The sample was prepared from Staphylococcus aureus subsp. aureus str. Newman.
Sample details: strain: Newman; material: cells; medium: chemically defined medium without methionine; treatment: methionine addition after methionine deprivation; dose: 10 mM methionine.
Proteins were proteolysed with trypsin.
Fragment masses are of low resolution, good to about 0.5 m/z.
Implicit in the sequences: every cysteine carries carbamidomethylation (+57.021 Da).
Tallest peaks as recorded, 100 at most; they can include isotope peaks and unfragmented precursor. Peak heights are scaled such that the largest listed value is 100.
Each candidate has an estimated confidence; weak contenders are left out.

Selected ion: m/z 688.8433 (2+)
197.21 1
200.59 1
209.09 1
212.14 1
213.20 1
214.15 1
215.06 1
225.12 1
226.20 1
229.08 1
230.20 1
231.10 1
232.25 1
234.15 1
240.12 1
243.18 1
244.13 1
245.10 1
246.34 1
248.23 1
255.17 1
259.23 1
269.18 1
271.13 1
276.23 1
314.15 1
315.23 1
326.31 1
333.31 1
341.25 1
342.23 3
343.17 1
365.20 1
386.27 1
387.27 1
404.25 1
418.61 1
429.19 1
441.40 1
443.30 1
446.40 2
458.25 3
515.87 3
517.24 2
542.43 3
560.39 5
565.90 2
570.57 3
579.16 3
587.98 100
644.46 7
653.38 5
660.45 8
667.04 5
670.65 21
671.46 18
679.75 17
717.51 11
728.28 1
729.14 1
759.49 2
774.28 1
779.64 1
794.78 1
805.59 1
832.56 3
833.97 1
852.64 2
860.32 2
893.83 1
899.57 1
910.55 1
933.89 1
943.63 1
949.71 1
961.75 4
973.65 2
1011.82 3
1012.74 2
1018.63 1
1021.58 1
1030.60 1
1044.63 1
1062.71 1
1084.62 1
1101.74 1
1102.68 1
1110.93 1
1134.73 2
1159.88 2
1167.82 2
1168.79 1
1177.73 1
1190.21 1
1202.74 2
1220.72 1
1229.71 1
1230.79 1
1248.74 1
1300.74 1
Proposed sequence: SDGREDTVLQTR
Conf.: near certain
Molecular formula: C54H93N19O23 | Monoisotopic mass: 1375.6692 Da | Precursor mass error: +2.1 ppm | Protein match: Phage anti-repressor protein (NWMN_0995, A0A0H3KC58) | Protein positions: 227-238 | Protein's organism: Staphylococcus aureus
Peak annotations:
ion	m/z
y10++	587.98
b6+	660.45
precursor-H2O++	679.75
y6+	717.51
b8+	860.32
y8+	961.75